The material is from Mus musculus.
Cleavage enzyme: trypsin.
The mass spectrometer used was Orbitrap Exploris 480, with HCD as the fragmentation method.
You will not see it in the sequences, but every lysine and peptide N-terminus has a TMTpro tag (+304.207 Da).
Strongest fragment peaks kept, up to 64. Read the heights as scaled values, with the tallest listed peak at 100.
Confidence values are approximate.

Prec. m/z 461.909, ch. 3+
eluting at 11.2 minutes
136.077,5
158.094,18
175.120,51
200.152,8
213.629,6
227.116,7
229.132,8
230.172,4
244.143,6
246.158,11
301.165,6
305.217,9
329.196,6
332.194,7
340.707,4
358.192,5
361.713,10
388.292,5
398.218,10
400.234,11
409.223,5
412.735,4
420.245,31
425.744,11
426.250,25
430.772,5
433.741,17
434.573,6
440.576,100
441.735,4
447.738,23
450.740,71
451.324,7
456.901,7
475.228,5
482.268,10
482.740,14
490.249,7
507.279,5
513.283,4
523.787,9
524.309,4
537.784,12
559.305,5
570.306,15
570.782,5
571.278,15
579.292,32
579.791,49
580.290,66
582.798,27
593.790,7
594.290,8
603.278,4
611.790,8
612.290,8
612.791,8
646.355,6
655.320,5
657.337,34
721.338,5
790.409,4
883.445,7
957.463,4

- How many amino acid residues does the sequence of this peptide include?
  Residues: 10.

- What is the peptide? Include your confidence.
  DSRSGSPM[Oxidation]AR
Certainty: almost certain
Next best: none in contention

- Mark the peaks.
  precursor-CH4SO+++ at 440.576; y(9)-CH4SO++ at 450.740; y(1) at 175.120; y(7)-CH4SO at 657.337; b(1) at 420.245; y(4)-CH4SO at 426.250; b(6)++ at 447.738; y(1)-NH3 at 158.094; y(6)-CH4SO at 570.306; y(9)++ at 482.740; y(2) at 246.158; whole tag at 305.217; y(2)-NH3 at 229.132; y(4) at 490.249; b(3)++ at 332.194; int(RSG) at 301.165; b(3)-NH3 at 646.355; y(3)-CH4SO at 329.196; y(7) at 721.338; b(2) at 507.279; b(5)-NH3 at 790.409; y(5)-CH4SO at 513.283